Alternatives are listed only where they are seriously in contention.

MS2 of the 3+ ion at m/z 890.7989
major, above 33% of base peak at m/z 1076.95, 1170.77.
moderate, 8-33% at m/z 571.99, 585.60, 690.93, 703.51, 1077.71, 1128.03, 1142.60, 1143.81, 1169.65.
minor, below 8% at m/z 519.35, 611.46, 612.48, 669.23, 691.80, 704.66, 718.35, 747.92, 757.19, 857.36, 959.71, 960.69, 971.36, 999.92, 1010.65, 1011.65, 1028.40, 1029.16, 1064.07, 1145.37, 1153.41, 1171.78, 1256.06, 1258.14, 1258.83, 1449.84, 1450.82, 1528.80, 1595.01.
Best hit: GVSSSTPGGPLHPLQIPGIGDPSSVWK 90%
PTMs: none
Elemental formula: C120H188N32O37
Theoretical neutral mass: 2669.3813 Da
Error: -2.4 ppm
Matched intensity: 58%
Bonds covered: 8 of 26
Source protein: Maternal protein pumilio (pum, P25822)
Position in protein: 389-415
Organism: Drosophila melanogaster
Identified fragments: 571.99 = y11++ or y16-H2O+++, 703.51 = y6, 704.66 = y6 13C, 718.35 = y21+++, 971.36 = y18++, 999.92 = y19++, 1028.40 = y20++, 1076.95 = y21++ or b23++, 1142.60 = y11, 1169.65 = b25++, 1170.77 = y23++, 1528.80 = b16

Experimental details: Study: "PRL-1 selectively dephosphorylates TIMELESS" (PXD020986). Source organism: Drosophila melanogaster. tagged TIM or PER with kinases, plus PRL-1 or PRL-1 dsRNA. S2 cells transfected with kinases, tagged TIM/PER and PRL-1 or PRL-1 dsRNA; copper induction, MG132 and cycloheximide; immunoprecipitation, SDS-PAGE band excision, in-gel digestion; LTQ Orbitrap Elite phosphosite identification (Proteome Discoverer msf results). The digesting enzyme was trypsin. Spectra from LTQ Orbitrap Elite, fragmentation method CID. Fragments were measured at unit resolution, so match them within 0.5 m/z.